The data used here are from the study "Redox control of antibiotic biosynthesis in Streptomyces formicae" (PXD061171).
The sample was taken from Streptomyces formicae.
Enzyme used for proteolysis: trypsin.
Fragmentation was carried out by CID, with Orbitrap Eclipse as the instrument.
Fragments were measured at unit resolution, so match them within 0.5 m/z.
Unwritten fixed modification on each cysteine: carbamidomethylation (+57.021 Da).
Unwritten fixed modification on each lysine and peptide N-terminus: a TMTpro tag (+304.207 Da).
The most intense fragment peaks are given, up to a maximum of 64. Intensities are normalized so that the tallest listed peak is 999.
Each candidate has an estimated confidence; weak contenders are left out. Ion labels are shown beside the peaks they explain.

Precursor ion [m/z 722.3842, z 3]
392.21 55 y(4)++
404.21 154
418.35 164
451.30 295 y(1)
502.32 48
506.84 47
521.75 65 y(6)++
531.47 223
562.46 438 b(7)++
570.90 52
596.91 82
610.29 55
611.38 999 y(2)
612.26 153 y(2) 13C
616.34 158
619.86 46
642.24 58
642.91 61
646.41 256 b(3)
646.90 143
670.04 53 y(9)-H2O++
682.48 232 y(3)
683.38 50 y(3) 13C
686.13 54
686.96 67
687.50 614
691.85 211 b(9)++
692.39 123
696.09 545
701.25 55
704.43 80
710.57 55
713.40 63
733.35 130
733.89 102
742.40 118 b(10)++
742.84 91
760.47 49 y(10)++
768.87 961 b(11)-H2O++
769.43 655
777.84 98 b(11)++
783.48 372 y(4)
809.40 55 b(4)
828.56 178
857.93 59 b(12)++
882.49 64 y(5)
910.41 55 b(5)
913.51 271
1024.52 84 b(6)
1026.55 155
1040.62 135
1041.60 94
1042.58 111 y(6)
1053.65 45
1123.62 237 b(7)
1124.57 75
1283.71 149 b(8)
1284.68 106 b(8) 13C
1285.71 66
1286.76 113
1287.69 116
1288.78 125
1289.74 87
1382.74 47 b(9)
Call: NINYTNVCVTACK
Reliability: 0.99
Next best: n/a
PTMs: only the fixed ones
Monoisotopic mass: 2164.1266 Da
Explained intensity: 50%
Protein match: Cyclic dehypoxanthine futalosine synthase (mqnC, A0A291QE57)
Protein positions: 63-75
Species: Streptomyces formicae
Order not fixed by the main ion series: N1-N3